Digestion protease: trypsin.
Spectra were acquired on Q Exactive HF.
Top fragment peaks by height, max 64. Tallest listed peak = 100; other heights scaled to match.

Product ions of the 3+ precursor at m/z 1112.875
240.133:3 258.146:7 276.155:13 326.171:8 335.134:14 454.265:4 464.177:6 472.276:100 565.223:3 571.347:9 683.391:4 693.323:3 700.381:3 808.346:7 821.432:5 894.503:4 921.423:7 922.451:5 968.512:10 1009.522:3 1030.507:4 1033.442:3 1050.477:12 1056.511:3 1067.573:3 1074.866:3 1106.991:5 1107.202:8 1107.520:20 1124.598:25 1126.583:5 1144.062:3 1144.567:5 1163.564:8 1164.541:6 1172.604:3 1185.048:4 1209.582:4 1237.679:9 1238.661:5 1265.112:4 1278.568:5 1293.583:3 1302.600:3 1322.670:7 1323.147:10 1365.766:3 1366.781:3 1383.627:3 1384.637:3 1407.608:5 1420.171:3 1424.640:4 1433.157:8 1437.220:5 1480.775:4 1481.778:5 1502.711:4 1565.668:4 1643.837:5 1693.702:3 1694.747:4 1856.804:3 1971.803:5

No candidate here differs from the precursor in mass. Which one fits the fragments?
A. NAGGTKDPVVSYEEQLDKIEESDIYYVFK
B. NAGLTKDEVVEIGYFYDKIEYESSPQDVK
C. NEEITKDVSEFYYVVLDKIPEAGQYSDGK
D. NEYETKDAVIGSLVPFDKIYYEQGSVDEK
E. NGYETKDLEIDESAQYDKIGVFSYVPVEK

Choose E, NGYETKDLEIDESAQYDKIGVFSYVPVEK. b and y ion matches: 1 for A, 0 for B, 1 for C, 4 for D and 30 for E.

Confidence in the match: very strong
Peak labels: 258.146 y2-H2O; 276.155 y2; 326.171 internal PVE; 335.134 b3; 454.265 y4-H2O; 464.177 b4; 472.276 y4; 565.223 b5; 571.347 y5; 683.391 y12(2+); 693.323 b6; 808.346 b7; 821.432 y7; 921.423 b8; 968.512 y8; 1033.442 b9-NH3; 1050.477 b9; 1067.573 y9; 1107.202 parent-NH3(3+); 1124.598 y10; 1144.062 y20(2+); 1144.567 y20(2+) iso1; 1163.564 b10; 1185.048 b21(2+); 1237.679 y11; 1278.568 b11; 1293.583 b23-NH3(2+); 1322.670 y23(2+); 1365.766 y12; 1383.627 b24(2+); 1407.608 b12; 1424.640 b25-NH3(2+); 1433.157 b25(2+); 1437.220 y25(2+); 1480.775 y13; 1481.778 y13 iso1; 1565.668 b14; 1643.837 y14; 1856.804 b16